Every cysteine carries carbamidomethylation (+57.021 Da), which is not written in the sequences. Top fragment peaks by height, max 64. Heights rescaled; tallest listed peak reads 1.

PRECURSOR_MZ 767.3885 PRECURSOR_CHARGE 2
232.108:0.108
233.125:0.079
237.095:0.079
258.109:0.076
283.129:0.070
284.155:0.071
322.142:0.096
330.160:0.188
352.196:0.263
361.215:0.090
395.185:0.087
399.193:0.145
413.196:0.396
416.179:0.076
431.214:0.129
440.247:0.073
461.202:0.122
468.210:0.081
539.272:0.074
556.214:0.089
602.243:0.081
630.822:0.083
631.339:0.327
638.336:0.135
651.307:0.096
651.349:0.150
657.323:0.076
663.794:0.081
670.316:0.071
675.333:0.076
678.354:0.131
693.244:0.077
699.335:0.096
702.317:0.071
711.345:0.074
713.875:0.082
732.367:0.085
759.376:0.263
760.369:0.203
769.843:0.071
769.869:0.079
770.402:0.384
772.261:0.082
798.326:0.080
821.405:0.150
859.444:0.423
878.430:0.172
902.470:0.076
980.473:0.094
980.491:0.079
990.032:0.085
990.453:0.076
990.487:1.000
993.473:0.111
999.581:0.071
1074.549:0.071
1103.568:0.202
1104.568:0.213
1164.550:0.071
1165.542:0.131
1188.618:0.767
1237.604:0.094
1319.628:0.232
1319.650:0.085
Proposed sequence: TLSEIMVENQIEK (very strong, 99%)
Precursor mass error: -8.6 ppm
Share of listed intensity explained: 35%
Bond coverage: 6 of 12
Measured neutral mass: 1532.762 Da
Residues the ladder does not order: T1-L2, S3-E4, N9-K13
Fragment annotation: y5 (631.339), y6 (760.369), y7 (859.444), y8 (990.487), y9 (1103.568), y11 (1319.650), b4 (431.214), b6 (675.333), b3-H2O (284.155), b4-H2O (413.196), b6-H2O (657.323), SEIM internal (461.202), y9 iso1 (1104.568)

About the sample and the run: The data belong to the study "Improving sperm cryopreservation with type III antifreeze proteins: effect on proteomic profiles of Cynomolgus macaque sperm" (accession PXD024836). Recorded for this sample: organism: Macaca fascicularis; material: sperm. Digestion protease: trypsin. Spectrometer: timsTOF Pro.